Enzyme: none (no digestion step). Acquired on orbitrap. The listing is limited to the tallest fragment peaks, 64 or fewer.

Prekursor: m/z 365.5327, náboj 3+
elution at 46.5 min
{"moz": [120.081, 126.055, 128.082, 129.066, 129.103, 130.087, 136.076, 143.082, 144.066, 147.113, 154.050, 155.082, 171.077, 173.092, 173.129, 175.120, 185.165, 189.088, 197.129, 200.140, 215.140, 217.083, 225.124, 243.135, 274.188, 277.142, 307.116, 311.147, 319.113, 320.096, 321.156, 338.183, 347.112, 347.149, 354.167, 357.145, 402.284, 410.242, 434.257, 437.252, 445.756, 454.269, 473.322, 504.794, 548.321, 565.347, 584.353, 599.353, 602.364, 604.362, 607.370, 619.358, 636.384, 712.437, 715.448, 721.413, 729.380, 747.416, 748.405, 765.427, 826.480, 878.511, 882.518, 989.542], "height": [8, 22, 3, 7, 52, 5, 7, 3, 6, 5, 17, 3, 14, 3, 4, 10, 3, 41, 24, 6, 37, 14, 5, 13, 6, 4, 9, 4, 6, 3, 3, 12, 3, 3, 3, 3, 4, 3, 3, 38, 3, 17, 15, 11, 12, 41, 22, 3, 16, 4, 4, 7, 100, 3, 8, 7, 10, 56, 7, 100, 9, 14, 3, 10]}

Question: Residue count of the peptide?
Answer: The peptide is 9 residues long.

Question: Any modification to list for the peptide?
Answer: No reportable modification.

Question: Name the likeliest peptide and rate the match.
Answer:
1. SEIEAKVRY: very high

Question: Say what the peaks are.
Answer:
136.076	imm. Y
189.088	a2
200.140	internal-AK
215.140	internal-EI-CO
217.083	b2
225.124	internal-EI-H2O
243.135	internal-EI
321.156	y2-NH3
338.183	y2
437.252	y3
548.321	y4-NH3
565.347	y4
619.358	y5-NH3
636.384	y5
747.416	y6-H2O
748.405	y6-NH3
765.427	y6
878.511	y7
989.542	y8-H2O

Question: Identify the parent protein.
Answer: Talin-1 (TLN1, Q9Y490), residues 290 to 298.

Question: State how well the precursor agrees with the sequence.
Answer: Expected m/z 365.5329; deviation -0.5 ppm.

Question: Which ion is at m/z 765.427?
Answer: m/z 765.427, ion y6, the last 6 residues (EAKVRY), charge 1+.

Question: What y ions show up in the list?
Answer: y2, y3, y4, y5, y6 and y7.